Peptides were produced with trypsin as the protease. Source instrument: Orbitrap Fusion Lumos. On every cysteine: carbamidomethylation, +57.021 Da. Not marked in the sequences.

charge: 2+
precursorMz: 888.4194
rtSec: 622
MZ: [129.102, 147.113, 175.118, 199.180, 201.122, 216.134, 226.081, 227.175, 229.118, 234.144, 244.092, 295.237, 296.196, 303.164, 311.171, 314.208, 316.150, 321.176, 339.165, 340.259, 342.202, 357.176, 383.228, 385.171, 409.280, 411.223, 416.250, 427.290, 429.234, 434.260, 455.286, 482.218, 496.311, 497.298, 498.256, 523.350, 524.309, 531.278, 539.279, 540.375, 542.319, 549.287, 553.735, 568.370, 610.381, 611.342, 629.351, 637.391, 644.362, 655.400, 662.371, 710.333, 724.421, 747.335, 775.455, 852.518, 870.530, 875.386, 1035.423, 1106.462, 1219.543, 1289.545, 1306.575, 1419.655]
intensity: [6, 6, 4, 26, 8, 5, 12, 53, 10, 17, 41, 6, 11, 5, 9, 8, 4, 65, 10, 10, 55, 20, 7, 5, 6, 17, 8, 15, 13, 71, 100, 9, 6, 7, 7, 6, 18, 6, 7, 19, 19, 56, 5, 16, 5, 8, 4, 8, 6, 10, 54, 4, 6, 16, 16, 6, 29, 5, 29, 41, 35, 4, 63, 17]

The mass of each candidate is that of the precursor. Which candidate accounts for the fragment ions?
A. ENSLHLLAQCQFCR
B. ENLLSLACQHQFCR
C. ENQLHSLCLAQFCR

Final answer: B, ENLLSLACQHQFCR. Matched b and y ions by option: 3 for A, 13 for B and 3 for C.

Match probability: 99%
Marked peaks: 175.12 y1+ | 482.22 y3+ | 747.34 y5+ | 875.39 y6+ | 1035.42 y7+ | 1106.46 y8+ | 553.74 y8++ | 1219.54 y9+ | 1306.58 y10+ | 1419.66 y11+ | 710.33 y11++ | 244.09 b2+ | 357.18 b3+ | 1289.55 y10-NH3+ | 226.08 b2-H2O+ | 339.17 b3-H2O+ | 539.28 b5-H2O+ | 296.20 internal LLS-H2O | 314.21 internal LLS | 427.29 internal LLSL